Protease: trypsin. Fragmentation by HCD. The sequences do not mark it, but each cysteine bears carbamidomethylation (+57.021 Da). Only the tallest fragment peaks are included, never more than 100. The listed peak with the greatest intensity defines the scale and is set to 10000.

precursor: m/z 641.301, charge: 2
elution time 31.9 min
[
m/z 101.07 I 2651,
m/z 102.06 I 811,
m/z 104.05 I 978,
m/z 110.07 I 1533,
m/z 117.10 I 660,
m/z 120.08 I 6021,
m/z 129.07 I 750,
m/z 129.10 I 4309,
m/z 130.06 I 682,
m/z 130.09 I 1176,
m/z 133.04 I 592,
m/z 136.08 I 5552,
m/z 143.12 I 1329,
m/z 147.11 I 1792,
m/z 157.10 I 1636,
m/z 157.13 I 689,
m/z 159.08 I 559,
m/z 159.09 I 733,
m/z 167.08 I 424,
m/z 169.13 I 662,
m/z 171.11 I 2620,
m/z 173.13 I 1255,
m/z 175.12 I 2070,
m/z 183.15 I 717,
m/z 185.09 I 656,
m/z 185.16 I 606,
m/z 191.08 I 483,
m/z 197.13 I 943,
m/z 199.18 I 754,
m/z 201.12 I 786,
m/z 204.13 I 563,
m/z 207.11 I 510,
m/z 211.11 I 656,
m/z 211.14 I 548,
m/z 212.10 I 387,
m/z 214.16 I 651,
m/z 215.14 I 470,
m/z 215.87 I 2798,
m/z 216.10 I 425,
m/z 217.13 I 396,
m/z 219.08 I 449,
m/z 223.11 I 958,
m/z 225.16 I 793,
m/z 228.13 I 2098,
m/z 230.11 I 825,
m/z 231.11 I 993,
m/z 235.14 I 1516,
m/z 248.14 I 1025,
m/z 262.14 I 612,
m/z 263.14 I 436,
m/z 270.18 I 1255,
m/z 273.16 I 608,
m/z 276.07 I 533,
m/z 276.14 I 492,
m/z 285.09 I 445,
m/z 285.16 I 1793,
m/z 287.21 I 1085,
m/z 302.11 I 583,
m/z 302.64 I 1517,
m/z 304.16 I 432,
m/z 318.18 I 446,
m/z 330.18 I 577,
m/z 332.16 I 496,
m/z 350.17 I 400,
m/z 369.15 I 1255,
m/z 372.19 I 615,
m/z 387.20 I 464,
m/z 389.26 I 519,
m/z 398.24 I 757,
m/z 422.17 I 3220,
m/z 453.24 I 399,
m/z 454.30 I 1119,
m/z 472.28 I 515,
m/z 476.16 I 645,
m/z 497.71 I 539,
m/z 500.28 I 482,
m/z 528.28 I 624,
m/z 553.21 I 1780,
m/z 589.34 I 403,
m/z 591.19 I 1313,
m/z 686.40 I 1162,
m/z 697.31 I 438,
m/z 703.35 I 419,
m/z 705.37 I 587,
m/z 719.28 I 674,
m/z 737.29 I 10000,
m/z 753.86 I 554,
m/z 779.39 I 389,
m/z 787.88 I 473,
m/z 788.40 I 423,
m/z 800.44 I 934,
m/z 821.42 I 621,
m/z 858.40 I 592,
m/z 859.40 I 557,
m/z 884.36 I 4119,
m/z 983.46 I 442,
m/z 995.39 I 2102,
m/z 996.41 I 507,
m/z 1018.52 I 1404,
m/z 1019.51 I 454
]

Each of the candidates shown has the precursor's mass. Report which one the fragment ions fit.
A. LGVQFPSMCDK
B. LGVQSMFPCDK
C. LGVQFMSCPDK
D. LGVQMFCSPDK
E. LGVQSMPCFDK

A

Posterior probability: 0.99
Peak identities: 101.07 -> immonium Q; 104.05 -> immonium M; 120.08 -> immonium F; 129.10 -> y1-H2O; 130.09 -> y1-NH3; 133.04 -> immonium C(cam); 143.12 -> a2; 147.11 -> y1; 171.11 -> b2; 262.14 -> y2; 270.18 -> b3; 285.16 -> int GVQ; 332.16 -> int FPS; 369.15 -> y6++; 398.24 -> b4; 422.17 -> y3; 476.16 -> int PSMC; 497.71 -> y8-H2O++; 528.28 -> b5-NH3; 553.21 -> y4; 591.19 -> int PSMCD; 719.28 -> y6-H2O; 737.29 -> y6; 884.36 -> y7; 995.39 -> y8-NH3